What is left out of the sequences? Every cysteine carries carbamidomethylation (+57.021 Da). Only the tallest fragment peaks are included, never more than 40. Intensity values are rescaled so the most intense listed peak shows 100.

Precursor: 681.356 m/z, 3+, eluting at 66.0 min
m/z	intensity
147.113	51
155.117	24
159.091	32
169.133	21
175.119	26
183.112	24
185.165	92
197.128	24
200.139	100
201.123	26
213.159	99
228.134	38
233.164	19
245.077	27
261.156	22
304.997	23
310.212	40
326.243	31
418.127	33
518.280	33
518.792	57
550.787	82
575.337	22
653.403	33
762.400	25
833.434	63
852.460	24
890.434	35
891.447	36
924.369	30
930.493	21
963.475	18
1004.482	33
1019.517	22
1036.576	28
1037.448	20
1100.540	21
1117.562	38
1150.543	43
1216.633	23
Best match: NIECPVLVINGDLSPHHK
Chance of being right: 0.90
Formula: C89H144N26O27S
Monoisotopic mass: 2041.0415 Da
Matched intensity: 40%
Bond coverage: 8 of 17
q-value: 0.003
Identified fragments:
- 147.11: y1
- 200.14: a2
- 228.13: b2
- 310.21: internal PVL
- 326.24: internal LVI
- 518.28: y4
- 550.79: y10-NH3(2+)
- 833.43: y7
- 890.43: y8
- 1004.48: y9
- 1100.54: y10-NH3
- 1117.56: y10
- 1216.63: y11

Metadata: The protease used was trypsin. MS/MS on Q Exactive HF-X, fragmentation by HCD.